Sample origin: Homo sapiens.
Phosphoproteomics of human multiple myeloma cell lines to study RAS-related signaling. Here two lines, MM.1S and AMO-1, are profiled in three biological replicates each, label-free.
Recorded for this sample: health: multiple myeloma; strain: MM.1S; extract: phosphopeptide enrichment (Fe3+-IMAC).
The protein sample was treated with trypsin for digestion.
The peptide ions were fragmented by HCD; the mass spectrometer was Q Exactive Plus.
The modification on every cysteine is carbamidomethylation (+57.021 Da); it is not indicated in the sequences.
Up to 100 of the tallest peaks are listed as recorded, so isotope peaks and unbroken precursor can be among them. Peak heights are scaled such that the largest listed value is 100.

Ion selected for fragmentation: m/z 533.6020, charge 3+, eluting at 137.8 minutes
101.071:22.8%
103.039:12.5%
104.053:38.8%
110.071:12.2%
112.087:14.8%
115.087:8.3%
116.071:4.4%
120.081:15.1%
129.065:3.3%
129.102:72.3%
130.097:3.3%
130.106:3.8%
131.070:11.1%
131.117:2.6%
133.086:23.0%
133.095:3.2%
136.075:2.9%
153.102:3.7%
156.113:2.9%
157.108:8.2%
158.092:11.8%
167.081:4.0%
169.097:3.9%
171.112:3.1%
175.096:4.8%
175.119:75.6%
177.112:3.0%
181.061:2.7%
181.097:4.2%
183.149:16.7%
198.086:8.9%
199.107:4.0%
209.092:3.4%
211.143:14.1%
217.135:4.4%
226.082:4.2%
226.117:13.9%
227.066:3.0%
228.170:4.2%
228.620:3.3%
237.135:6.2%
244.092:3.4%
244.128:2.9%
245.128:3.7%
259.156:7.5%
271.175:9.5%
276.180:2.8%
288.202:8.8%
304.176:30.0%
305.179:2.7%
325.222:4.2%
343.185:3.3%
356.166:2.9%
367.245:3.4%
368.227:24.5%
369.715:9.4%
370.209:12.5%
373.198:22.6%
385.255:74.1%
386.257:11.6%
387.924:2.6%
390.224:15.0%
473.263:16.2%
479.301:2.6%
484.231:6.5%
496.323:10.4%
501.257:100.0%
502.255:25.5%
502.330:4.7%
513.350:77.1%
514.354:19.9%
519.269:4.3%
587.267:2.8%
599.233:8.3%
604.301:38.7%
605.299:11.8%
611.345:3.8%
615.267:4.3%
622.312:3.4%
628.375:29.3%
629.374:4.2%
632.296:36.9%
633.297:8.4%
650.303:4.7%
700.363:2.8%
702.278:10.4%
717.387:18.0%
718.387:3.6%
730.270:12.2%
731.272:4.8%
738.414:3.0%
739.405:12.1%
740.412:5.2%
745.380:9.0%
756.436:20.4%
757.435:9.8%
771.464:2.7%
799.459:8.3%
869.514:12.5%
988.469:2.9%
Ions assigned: 501.257 b4-H3PO4+; 513.350 y4+; 175.119 y1+; 385.255 y3+; 104.053 immonium M; 632.296 b5-H3PO4+; 304.176 b2+; 628.375 y5+; 502.255 b4-H3PO4+ M+1; 368.227 y3-NH3+; 101.071 immonium Q; 373.198 b3-H3PO4+; 756.436 y6+; 514.354 y4+ M+1; 183.149 internal PL-CO; 120.081 immonium F; 112.087 immonium R-NH3; 211.143 internal PL; 370.209 y6-NH3++; 869.514 y7+; 730.270 b5+; 739.405 y6-NH3+; 158.092 y1-NH3+; 386.257 y3+ M+1; 496.323 y4-NH3+; 702.278 a5+; 757.435 y6+ M+1; 271.175 y2-NH3+; 369.715 y6-H2O++; 745.380 b6-H3PO4+; 288.202 y2+; 633.297 b5-H3PO4+ M+1; 599.233 b4+; 157.108 y1-H2O+; 740.412 y6-NH3+ M+1; 731.272 b5+ M+1; 629.374 y5+ M+1; 611.345 y5-NH3+; 367.245 y3-H2O+; 244.092 internal QD; 988.469 b8-H3PO4+; 244.128 internal DK; 276.180 a2+; 305.179 b2+ M+1
Likeliest peptide: RFS[Phospho]QMLQDKPLR (99%)
Modifications: phosphorylation on S3; Monoisotopic mass: 1597.7800 Da; Error: +2.6 ppm; Protein match: Coiled-coil domain-containing protein 86 (CCDC86, Q9H6F5); Species: Homo sapiens; Precursor neutral mass: 1597.784 Da; Stretches of unproven order: R1-F2, S3-Q4